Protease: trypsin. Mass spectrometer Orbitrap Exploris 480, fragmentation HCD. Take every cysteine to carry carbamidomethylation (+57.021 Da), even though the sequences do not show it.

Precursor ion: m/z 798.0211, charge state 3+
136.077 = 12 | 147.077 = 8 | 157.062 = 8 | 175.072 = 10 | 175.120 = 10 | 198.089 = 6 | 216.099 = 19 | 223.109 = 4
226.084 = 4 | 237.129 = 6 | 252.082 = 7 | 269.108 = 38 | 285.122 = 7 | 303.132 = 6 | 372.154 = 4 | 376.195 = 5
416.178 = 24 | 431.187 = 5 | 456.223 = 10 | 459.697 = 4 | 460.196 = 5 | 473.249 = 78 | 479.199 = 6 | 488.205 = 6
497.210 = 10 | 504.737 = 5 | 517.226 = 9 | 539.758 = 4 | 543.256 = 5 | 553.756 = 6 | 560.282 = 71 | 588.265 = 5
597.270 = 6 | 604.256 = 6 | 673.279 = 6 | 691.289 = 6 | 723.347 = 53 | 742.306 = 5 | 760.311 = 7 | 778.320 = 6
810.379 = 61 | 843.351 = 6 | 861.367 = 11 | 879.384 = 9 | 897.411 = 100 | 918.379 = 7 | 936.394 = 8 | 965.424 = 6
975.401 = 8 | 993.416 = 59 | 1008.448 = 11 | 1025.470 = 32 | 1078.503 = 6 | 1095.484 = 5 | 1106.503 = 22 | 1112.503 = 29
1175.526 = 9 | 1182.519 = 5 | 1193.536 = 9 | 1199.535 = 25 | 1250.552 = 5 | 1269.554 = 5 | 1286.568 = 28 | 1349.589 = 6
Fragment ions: 175.120 [y1], 376.195 [y3], 473.249 [y4], 237.129 [y4++], 560.282 [y5], 723.347 [y6], 810.379 [y7], 897.411 [y8], 1025.470 [y9], 1112.503 [y10], 1199.535 [y11], 1286.568 [y12], 269.108 [b2], 416.178 [b3], 517.226 [b4], 604.256 [b5], 691.289 [b6], 778.320 [b7], 936.394 [b9], 993.416 [b10], 497.210 [b10++], 1106.503 [b11], 553.756 [b11++], 1193.536 [b12], 597.270 [b12++], 456.223 [y4-NH3], 543.256 [y5-NH3], 1008.448 [y9-NH3], 1095.484 [y10-NH3], 1182.519 [y11-NH3], 673.279 [b6-H2O], 760.311 [b7-H2O], 861.367 [b8-H2O], 431.187 [b8-H2O++], 918.379 [b9-H2O], 459.697 [b9-H2O++], 975.401 [b10-H2O], 488.205 [b10-H2O++], 1175.526 [b12-H2O], 588.265 [b12-H2O++], 1349.589 [b14-H2O], 965.424 [a10], 1078.503 [a11], 147.077 [int. SS-CO], 157.062 [int. SS-H2O], 175.072 [int. SS], 198.089 [int. SQ-H2O], 216.099 [int. SQ], 285.122 [int. SSQ-H2O], 303.132 [int. SSQ], 136.077 [imm Y], 460.196 [b9-H2O++ isotope]
Peptide: MHFTSSSTGGLSSSQSSYSPSNR
Confidence: firm
Other candidates: -
Modified residues: none
Chemical formula: C97H150N30O39S
Matched intensity: 93%
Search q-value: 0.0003
Neutral mass: 2391.041 Da
Residues whose order the peaks leave open: M1-H2, T8-G9, S21-N22